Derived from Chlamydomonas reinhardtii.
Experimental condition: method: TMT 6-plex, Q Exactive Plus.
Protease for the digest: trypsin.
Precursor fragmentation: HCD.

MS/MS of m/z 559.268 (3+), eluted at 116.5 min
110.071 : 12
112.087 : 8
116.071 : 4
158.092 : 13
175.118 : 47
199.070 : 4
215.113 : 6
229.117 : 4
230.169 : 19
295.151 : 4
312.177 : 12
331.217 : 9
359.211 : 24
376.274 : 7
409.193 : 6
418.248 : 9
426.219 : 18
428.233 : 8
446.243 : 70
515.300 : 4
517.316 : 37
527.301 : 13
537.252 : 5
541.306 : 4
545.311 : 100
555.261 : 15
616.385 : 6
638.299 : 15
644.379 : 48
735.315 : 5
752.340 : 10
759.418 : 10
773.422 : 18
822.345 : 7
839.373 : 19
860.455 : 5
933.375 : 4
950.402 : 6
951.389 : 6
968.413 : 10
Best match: (tmt)-ESVVESNM(ox)ENHR [near certain, 99%]
Theoretical neutral mass: 1674.7834 Da | Bonds covered: 10 of 11 | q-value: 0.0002 | Protein match: RIB72 protein (CHLRE_02g091700v5, Q8LKK4) | Location: 104-115 | Organism: Chlamydomonas reinhardtii | Residues the ladder does not order: N7-M8
Marked peaks: 110.071 immonium H; 112.087 immonium R-NH3; 158.092 y1-NH3; 175.118 y1; 229.117 int. VE; 230.169 intact tag; 295.151 y2-NH3; 312.177 y2; 331.217 a1; 359.211 b1; 409.193 y3-NH3; 418.248 a2; 426.219 y3; 428.233 b2-H2O; 446.243 b2; 517.316 a3; 527.301 b3-H2O; 537.252 y4-H2O; 545.311 b3; 555.261 y4; 616.385 a4; 638.299 y5-CH4SO; 644.379 b4; 752.340 y6-CH4SO; 773.422 b5; 839.373 y7-CH4SO; 860.455 b6; 968.413 y8-CH4SO